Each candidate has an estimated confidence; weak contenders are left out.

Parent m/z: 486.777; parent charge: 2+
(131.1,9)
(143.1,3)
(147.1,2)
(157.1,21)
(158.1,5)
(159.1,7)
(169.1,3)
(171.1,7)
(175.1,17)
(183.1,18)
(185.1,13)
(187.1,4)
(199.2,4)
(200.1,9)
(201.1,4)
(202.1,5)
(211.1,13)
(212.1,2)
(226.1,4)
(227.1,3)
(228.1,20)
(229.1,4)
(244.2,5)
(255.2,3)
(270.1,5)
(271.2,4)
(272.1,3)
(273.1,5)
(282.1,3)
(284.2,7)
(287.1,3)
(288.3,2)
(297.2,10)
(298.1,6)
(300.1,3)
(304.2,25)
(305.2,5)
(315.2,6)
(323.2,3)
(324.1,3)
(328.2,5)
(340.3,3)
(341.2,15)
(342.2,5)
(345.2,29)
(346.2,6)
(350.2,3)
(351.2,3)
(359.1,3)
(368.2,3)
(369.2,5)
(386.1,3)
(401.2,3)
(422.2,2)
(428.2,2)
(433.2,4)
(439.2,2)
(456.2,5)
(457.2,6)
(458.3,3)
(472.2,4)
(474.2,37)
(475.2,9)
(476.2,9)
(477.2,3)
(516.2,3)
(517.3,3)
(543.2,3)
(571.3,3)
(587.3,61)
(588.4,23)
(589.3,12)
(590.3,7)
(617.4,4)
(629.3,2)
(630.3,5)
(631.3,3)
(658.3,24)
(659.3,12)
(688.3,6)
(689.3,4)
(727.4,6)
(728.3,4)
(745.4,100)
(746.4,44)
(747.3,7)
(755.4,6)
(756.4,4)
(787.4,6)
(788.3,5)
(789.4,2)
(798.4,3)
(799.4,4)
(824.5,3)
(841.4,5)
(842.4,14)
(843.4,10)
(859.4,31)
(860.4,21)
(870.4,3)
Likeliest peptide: LNSAIEGLR (confidence 99%)
Modified residues: none
Calculated monoisotopic mass: 971.5400 Da
Intensity explained: 61%
Bonds covered: 7 of 8
Protein match: Gamma-glutamyl phosphate reductase (proA, Q112S1)
Protein positions: 78-86
Precursor neutral mass: 971.539 Da
Order not shown by the fragments: G7-L8
What each peak is: y1-H2O at 157.1; y1 at 175.1; a2 at 200.1; b2-NH3 at 211.1; b2 at 228.1; y2-H2O at 270.1; a3 at 287.1; b3-H2O at 297.2; b3 at 315.2; y3-NH3 at 328.2; y3 at 345.2; b4-H2O at 368.2; b4-NH3 at 369.2; b4 at 386.1; y4-H2O at 456.2; y4-NH3 at 457.2; y4-NH3 isotope at 458.3; y4 at 474.2; y4 isotope at 475.2; y5 at 587.3; y5 isotope at 588.4; y6 at 658.3; y6 isotope at 659.3; y7-H2O at 727.4; y7 at 745.4; y7 isotope at 746.4; b8 at 798.4; y8-NH3 at 842.4; y8 at 859.4; y8 isotope at 860.4

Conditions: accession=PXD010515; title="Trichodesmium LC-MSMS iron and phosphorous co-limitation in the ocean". The sample was taken from Trichodesmium erythraeum IMS101. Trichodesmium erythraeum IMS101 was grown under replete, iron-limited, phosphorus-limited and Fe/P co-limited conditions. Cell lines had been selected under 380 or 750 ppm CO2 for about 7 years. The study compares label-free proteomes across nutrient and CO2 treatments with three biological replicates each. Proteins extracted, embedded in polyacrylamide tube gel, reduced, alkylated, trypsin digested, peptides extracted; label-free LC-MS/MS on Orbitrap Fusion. Sample conditions: strain: IMS101. Peptides were generated by digestion with trypsin. Data were collected on Orbitrap Fusion. Fragment m/z values are accurate only to about 0.5.